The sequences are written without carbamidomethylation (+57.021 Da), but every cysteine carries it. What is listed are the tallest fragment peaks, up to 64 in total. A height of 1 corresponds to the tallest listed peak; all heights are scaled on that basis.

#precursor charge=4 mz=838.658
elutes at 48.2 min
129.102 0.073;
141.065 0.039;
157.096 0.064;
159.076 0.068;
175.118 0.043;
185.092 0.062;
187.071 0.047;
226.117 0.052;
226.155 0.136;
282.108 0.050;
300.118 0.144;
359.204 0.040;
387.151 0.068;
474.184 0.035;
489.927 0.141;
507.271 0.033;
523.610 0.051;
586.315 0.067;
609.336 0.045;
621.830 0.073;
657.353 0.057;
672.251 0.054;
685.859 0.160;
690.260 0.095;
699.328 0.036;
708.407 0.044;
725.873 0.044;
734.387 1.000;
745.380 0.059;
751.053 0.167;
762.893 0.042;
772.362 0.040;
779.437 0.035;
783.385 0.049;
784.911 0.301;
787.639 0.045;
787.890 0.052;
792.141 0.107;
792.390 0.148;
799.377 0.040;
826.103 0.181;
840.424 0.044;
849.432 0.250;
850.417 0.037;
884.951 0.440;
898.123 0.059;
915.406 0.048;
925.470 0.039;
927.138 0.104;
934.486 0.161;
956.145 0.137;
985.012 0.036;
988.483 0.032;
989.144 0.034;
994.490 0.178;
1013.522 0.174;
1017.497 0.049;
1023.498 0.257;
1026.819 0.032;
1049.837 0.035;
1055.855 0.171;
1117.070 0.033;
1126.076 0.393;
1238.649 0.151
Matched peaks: 734.387 = y16++, 884.951 = y19++, 1126.076 = y24++, 784.911 = y17++, 1023.498 = y32+++, 849.432 = y18++, 826.103 = y26+++, 994.490 = y31+++, 1013.522 = y22++, 1055.855 = y33+++, 751.053 = y24+++, 934.486 = y20++, 685.859 = y15++, 1238.649 = y26++, 792.390 = y33++++ isotope, 300.118 = internal PSD, 489.927 = y16+++, 956.145 = y30+++, 226.155 = internal PK, 792.141 = y33++++, 927.138 = y29+++, 129.102 = internal VG-CO, 621.830 = y13++, 387.151 = internal PSDS, 159.076 = a2+, 586.315 = y12++, 157.096 = internal VG, 185.092 = internal PS, 898.123 = y28+++, 657.353 = y14++, 226.117 = internal PQ, 523.610 = y17+++, 282.108 = internal PSD-H2O, 187.071 = b2+, 609.336 = internal PKPQGT, 725.873 = y16-NH3++, 840.424 = y18-H2O++, 175.118 = y1+, 359.204 = y3+, 985.012 = y21++, 474.184 = internal PSDSS, 1117.070 = y24-H2O++
Likeliest peptide: GEPSDSSSEPKPQGTVAETPGAASAAAAEVGRPSR
Reliability: 99%
Mods: none
Formula: C137H223N43O55
Theoretical neutral mass: 3350.5975 Da
Cleavages seen: 21 of 34
Protein match: Rhoptry protein ROP9 (ROP9, S8F3X8)
Location: 80-114
Taxon: Toxoplasma gondii
Order not fixed by the main ion series: G1-E2, S8-E9, P10-K11, P12-Q13, S24-R32, P33-S34

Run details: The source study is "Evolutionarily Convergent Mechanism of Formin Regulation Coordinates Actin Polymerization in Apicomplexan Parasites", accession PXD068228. Sample source (organism): Toxoplasma gondii ME49. Experimental condition: strain: ME49; extract: in-gel tryptic digest. Cleaved with trypsin. Spectra from Orbitrap Eclipse.